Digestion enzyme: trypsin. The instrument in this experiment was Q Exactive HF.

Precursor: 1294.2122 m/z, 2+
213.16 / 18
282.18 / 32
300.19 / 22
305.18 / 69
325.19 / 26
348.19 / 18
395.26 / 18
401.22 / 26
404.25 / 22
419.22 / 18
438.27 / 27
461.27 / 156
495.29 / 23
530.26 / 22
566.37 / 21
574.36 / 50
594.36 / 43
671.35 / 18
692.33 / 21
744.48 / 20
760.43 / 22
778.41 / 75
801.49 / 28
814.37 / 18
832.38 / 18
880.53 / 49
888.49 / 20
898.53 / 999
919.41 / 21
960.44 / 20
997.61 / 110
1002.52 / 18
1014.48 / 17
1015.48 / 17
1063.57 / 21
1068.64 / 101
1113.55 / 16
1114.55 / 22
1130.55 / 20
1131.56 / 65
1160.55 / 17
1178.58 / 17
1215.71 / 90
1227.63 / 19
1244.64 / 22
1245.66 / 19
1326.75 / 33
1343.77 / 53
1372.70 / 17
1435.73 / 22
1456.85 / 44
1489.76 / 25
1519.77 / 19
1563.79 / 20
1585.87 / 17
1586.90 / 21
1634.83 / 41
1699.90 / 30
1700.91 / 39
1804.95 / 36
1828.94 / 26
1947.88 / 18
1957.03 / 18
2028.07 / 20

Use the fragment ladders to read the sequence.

The precursor m/z of 1294.2122 at charge 2+ translates to a neutral mass of 2586.410 Da.

Starting from water plus a proton (19.018), the y series reads from the C-terminus:
y? 305.18: +286.16 = a gap that this step does not resolve
y? 404.25: +99.07 = V
y? 461.27: +57.02 = G
y? 574.36: +113.09 = L/I
y? 744.48: +170.12 = maybe A + V, or G + L/I; order not shown
y? 801.49: +57.01 = G
y? 898.53: +97.04 = P
y? 997.61: +99.08 = V
y? 1068.64: +71.03 = A
y? 1215.71: +147.07 = F
y? 1343.77: +128.06 = Q
y? 1456.85: +113.08 = L/I
y? 1957.03: +500.18 = a gap that this step does not resolve
y? 2028.07: +71.04 = A
Gap between the last y ion and the whole peptide (MH+): 559.35 = a gap that this step does not resolve

Start at 1.007 (a proton) and follow the b series from the N-terminus:
b2 213.16: +212.15 = maybe L/I + V; order not shown
b3 300.19: +87.03 = S
b? 760.43: +460.24 = a gap that this step does not resolve
b? 888.49: +128.06 = Q
b? 1002.52: +114.03 = N
b? 1131.56: +129.04 = E
b? 1244.64: +113.08 = L/I
b? 1372.70: +128.06 = Q
b? 1519.77: +147.07 = F

b 300.19 plus y 2028.07 differs from the neutral mass plus two protons by 260.16 = maybe F + L/I; order not shown
b 760.43 plus y 1957.03 differs from the neutral mass plus two protons by 129.04 = E

Sequence with mass gaps: [gap 212.15]S[gap 260.16]AEQNELQFAVPG[gap 170.12]LGV[gap 286.16]. Any L could be I.

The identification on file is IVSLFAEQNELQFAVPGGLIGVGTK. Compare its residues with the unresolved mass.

Gap 212.15 -> IV (212.152)
Gap 260.16 -> LF (260.152)
Gap 170.12 -> GL (170.106)
Gap 286.16 -> GTK (286.164)
Whole peptide: calculated 2586.406 Da, measured 2586.410.

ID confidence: near certain, 99%
Peak annotations: y3 305.18, y4 404.25, y5 461.27, y6 574.36, y8 744.48, y9 801.49, y10 898.53, y11 997.61, y12 1068.64, y13 1215.71, y14 1343.77, y15 1456.85, y16 1585.87, y19 1957.03, y20 2028.07, b2 213.16, b3 300.19, b7 760.43, b8 888.49, b9 1002.52, b10 1131.56, b11 1244.64, b12 1372.70, b13 1519.77, y10-H2O 880.53, y14-NH3 1326.75, b3-H2O 282.18, b4-H2O 395.26, b10-H2O 1113.55, b10-NH3 1114.55, b11-NH3 1227.63, int AVPG 325.19, int SLF 348.19, int PGGLI 438.27, int PGGLIG 495.29